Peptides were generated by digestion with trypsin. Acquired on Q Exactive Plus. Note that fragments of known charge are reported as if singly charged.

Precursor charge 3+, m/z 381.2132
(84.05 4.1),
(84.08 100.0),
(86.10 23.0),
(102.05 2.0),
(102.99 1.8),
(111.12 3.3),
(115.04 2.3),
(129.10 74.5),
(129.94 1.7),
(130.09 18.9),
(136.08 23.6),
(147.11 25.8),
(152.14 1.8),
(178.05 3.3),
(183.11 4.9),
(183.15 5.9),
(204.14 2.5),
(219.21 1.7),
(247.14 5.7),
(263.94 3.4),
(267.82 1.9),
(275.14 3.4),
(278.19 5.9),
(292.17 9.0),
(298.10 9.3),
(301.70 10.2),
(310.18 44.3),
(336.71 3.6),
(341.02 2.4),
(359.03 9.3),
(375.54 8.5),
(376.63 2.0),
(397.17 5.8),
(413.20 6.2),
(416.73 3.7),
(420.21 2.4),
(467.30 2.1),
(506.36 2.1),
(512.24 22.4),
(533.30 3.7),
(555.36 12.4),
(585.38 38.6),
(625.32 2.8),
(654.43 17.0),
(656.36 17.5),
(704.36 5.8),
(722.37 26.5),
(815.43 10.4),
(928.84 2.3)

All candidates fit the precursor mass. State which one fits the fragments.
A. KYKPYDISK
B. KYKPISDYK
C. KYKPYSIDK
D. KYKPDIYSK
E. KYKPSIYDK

B, which is KYKPISDYK. Matched fragment ions of the b and y series: 4 for A, 7 for B, 4 for C, 4 for D and 4 for E.

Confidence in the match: confident, 99%
Ions assigned: 84.08 imm(K-NH3); 129.10 y1-H2O; 310.18 y2; 722.37 y6; 147.11 y1; 136.08 imm(Y); 86.10 imm(L/I); 512.24 y4; 130.09 y1-NH3; 815.43 b7-NH3; 292.17 b2; 375.54 p-NH3 3+; 413.20 PISD internal; 704.36 y6-H2O; 416.73 b7 2+; 275.14 b2-NH3; 625.32 y5